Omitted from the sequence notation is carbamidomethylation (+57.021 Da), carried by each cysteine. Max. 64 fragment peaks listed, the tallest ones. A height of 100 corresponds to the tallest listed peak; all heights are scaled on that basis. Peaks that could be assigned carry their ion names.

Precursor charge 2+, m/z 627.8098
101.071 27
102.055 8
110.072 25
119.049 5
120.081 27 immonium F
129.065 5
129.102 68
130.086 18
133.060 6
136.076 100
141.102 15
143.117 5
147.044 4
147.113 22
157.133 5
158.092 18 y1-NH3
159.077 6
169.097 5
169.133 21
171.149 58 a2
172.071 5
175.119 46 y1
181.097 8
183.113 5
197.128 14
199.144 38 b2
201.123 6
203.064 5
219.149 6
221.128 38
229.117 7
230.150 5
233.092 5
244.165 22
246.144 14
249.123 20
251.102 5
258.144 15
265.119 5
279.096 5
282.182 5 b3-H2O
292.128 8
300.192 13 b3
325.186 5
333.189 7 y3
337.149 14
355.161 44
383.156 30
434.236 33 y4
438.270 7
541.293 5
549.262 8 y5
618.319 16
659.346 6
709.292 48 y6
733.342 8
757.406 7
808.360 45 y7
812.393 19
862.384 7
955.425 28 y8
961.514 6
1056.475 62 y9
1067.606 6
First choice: VVTFVCDTGTR (0.99)
Mods: only the fixed ones
Molecular formula: C53H87N15O18S
Precursor error: -1.9 ppm
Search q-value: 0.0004

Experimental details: The protease used was trypsin. Spectra were acquired by HCD fragmentation; the instrument was Q Exactive HF.